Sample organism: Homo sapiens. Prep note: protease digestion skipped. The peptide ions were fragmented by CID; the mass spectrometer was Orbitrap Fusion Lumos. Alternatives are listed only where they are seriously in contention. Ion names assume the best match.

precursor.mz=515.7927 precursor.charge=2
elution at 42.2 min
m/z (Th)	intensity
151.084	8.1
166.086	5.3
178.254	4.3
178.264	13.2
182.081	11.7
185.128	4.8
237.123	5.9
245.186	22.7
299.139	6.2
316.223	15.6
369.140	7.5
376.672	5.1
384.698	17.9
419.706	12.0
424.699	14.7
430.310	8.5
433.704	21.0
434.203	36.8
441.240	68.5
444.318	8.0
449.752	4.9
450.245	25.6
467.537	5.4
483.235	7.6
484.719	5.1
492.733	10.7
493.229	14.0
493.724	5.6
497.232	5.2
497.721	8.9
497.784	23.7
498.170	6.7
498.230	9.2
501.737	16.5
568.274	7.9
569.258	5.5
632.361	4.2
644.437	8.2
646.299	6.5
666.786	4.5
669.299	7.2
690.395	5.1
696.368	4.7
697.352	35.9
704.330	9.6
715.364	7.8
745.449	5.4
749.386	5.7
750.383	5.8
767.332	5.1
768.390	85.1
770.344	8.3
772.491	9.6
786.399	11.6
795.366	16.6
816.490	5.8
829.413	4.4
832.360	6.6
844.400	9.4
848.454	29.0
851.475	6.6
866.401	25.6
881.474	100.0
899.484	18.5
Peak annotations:
| m/z | ion |
|---|---|
| 245.19 | y2 |
| 316.22 | y3 |
| 644.44 | y6 |
| 772.49 | y7 |
| 715.36 | b6 |
| 786.40 | b7 |
| 899.48 | b8 |
| 450.25 | b8²⁺ |
| 369.14 | b3-H2O |
| 497.23 | b4-H2O |
| 697.35 | b6-H2O |
| 768.39 | b7-H2O |
| 384.70 | b7-H2O²⁺ |
| 881.47 | b8-H2O |
| 441.24 | b8-H2O²⁺ |
| 185.13 | int(AL) |
Likeliest peptide: EEQKTVALI (prob. 99%)
Mods: none | Error: +0.2 ppm | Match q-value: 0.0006 | Observed mass: 1029.571 Da | Stretches of unproven order: K4-V6